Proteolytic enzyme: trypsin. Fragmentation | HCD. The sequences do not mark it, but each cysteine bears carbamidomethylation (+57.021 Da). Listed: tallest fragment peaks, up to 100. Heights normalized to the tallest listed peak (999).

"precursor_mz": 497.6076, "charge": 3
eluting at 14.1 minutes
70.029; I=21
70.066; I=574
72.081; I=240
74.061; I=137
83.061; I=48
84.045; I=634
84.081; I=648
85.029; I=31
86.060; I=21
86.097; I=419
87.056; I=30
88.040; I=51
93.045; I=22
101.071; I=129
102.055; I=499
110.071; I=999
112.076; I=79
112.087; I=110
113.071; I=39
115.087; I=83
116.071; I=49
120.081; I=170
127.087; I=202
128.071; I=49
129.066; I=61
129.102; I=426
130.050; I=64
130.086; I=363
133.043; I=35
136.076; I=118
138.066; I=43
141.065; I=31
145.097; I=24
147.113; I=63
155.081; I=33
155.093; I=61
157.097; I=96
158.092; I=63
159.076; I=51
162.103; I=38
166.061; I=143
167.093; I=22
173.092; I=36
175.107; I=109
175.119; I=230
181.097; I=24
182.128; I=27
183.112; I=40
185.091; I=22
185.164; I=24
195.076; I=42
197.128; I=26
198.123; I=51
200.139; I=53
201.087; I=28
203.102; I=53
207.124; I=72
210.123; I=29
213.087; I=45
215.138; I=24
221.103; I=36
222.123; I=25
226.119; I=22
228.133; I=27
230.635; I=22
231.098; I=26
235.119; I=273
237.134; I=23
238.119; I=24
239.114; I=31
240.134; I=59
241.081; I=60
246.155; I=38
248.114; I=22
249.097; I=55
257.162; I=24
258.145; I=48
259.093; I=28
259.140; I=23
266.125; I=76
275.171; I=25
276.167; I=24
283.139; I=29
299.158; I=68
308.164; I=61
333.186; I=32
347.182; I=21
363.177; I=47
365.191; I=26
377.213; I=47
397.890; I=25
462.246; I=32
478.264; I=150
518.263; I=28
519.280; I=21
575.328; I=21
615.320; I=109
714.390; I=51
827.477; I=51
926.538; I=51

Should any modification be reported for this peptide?
No, nothing to report.

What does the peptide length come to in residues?
13 residues in total.

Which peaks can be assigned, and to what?
175.119 = y1+; 276.167 = y2+; 377.213 = y3+; 478.264 = y4+; 615.320 = y5+; 308.164 = y5++; 714.390 = y6+; 827.477 = y7+; 926.538 = y8+; 397.890 = y10+++; 203.102 = b2+; 283.139 = b5++; 158.092 = y1-NH3+; 259.140 = y2-NH3+; 299.158 = y5-H2O++; 185.091 = b2-H2O+; 74.061 = a1+; 175.107 = a2+; 363.177 = int. PHQ; 365.191 = int. HQV; 462.246 = int. PHQV; 575.328 = int. PHQVL; 70.066 = imm. P; 72.081 = imm. V; 84.045 = imm. Q-NH3; 86.097 = imm. L/I; 101.071 = imm. Q; 110.071 = imm. H; 112.087 = imm. R-NH3

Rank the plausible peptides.
1. TTPHQVLVHTTTR [99%]